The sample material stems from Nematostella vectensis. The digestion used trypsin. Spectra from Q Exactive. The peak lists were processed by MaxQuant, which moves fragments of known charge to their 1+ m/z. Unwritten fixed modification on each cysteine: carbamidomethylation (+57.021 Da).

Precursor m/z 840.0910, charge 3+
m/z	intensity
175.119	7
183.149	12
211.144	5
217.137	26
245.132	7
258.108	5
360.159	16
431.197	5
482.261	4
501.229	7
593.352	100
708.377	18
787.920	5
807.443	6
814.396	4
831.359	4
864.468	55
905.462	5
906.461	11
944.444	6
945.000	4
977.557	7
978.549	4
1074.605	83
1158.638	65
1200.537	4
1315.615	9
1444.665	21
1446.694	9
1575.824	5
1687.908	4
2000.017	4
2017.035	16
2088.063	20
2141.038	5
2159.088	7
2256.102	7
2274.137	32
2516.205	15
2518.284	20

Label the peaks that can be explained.
175.119 y(1), 183.149 int. PI-CO, 211.144 int. PI, 217.137 a(2), 245.132 b(2), 258.108 int. DAA, 360.159 b(3), 431.197 b(4), 482.261 int. PIGVD, 501.229 int. KNEE, 593.352 y(5), 708.377 y(6), 787.920 y(14)(2+), 807.443 y(7), 831.359 b(8), 864.468 y(8), 944.444 b(9), 977.557 y(9), 1074.605 y(10), 1315.615 b(12), 1444.665 b(13), 1687.908 y(15), 2000.017 y(18)-NH3, 2017.035 y(18), 2088.063 y(19), 2159.088 y(20), 2256.102 y(21)-H2O, 2274.137 y(21)

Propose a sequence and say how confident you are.
MLDAAEEALKNEEPIGVDPAHLR (99%)

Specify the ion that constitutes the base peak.
m/z 593.352, ion y(5), the last 5 residues (PAHLR), charge 1+.

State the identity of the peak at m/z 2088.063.
m/z 2088.063 corresponds to y(19), i.e. the last 19 residues (AEEALKNEEPIGVDPAHLR), charge 1+.

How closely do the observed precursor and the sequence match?
Calculation gives m/z 840.0917, hence an error of -0.9 ppm.

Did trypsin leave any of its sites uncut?
After K10; 1 in total.